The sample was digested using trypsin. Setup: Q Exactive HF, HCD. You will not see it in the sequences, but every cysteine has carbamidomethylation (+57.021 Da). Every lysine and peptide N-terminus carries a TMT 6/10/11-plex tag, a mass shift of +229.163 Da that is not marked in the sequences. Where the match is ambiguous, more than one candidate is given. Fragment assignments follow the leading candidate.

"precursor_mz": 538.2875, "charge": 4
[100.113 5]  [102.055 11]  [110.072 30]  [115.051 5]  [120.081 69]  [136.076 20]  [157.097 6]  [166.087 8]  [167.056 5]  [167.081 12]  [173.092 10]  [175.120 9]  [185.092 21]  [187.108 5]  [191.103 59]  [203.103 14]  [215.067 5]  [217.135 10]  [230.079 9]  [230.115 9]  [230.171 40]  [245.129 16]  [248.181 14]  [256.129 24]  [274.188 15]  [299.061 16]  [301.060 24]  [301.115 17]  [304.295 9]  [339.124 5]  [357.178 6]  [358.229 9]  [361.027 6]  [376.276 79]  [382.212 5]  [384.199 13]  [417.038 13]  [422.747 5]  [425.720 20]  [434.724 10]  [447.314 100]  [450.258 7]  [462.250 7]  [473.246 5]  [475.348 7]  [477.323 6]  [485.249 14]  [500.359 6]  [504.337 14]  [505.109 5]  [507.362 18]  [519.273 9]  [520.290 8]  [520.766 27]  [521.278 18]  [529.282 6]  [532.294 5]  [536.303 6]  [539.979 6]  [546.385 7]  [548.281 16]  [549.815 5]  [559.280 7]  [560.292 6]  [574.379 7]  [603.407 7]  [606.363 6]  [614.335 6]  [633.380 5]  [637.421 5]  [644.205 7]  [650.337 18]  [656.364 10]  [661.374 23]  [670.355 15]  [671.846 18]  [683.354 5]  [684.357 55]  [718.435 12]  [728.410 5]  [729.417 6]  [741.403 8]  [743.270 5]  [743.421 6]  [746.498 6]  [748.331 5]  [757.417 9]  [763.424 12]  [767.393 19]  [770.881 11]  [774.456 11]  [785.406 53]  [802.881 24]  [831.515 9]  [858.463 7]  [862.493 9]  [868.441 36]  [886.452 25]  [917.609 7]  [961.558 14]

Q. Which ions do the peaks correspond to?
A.
- 376.276: y1 +K
- 447.314: y2 +A
- 546.385: y3 +V
- 358.229: b1 +Q
- 650.337: b3 +YE
- 763.424: b4 +L
- 862.493: b5 +V
- 961.558: b6 +V
- 549.815: b7++ +H
- 614.335: b8++ +E
- 671.846: b9++ +D
- 802.881: b11++ +M(ox)D
- 102.055: imm. E
- 110.072: imm. H
- 136.076: imm. Y
- 230.171: cleaved tag

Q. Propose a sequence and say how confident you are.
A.
* QYELVVHEDM(ox)DVAK - secure

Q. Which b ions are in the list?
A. b1, b3, b4, b5, b6, b7, b8, b9 and b11.

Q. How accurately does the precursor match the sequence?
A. The m/z calculates to 538.2856, so the error is +3.6 ppm.